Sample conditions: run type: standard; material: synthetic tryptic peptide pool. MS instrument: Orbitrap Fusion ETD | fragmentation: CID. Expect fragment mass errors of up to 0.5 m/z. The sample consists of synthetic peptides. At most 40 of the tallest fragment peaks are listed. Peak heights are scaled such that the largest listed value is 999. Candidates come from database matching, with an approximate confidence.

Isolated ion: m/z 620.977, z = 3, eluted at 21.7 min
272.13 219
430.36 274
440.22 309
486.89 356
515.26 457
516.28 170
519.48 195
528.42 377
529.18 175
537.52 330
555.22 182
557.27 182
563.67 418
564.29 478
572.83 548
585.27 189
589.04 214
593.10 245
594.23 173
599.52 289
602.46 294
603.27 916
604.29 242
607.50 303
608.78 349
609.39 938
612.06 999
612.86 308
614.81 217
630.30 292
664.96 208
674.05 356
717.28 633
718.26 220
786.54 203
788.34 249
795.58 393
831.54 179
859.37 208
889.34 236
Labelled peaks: 272.13 y2, 515.26 y5, 630.30 y6, 717.28 y7, 788.34 y8, 889.34 y9, 859.37 b8, 430.36 b8++, 486.89 b9++, 537.52 b10++, 572.83 b11++, 674.05 b13++, 795.58 b16++, 528.42 b10-H2O++, 664.96 b13-H2O++, 786.54 b16-H2O++, 607.50 b12-H2O++ or y12++, 516.28 y5 13C, 718.26 y7 13C
Peptide matches:
- EATAHHLVLTASDGGEPR [very likely]
Mods: none
Share of listed intensity explained: 45%
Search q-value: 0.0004
Measured neutral mass: 1859.909 Da
Peptide ends: one end was not made by the enzyme
Order taken from the database: E1-V8, G14-E16, P17-R18